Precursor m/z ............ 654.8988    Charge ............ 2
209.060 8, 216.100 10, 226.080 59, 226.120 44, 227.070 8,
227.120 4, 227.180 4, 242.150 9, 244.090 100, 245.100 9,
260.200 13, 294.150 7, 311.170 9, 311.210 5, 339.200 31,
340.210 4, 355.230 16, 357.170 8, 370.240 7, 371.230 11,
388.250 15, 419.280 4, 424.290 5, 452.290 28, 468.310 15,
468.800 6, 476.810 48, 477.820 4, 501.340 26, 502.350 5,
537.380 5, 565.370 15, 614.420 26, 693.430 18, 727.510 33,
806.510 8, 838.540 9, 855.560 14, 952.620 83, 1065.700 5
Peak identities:
* 216.10 = a2
* 226.08 = b2-18
* 227.07 = b2-17
* 242.15 = internal QI
* 244.09 = b2
* 260.20 = y2
* 339.20 = internal LPQ
* 355.23 = internal QIL
* 357.17 = b3
* 370.24 = y3-18
* 371.23 = y3-17
* 388.25 = y3
* 476.81 = y8(2+)
* 501.34 = y4
* 565.37 = internal PQILL
* 614.42 = y5
* 693.43 = internal PQILLQ
* 727.51 = y6
* 838.54 = y7-17
* 855.56 = y7
* 952.62 = y8
* 1065.70 = y9
Match: ENLPQILLQLK
Estimated confidence: 0.99
Modified residues: none
Share of listed intensity explained: 76%
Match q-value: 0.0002
Neutral mass: 1307.783 Da
Cleavage: one end was not made by the enzyme
Residues the ladder does not order: E1-N2, L10-K11

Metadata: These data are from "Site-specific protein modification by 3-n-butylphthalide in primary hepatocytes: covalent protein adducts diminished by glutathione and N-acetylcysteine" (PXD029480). Origin (species): Rattus norvegicus. The sample was digested using trypsin. Tandem mass spectra were obtained on Q Exactive HF-X.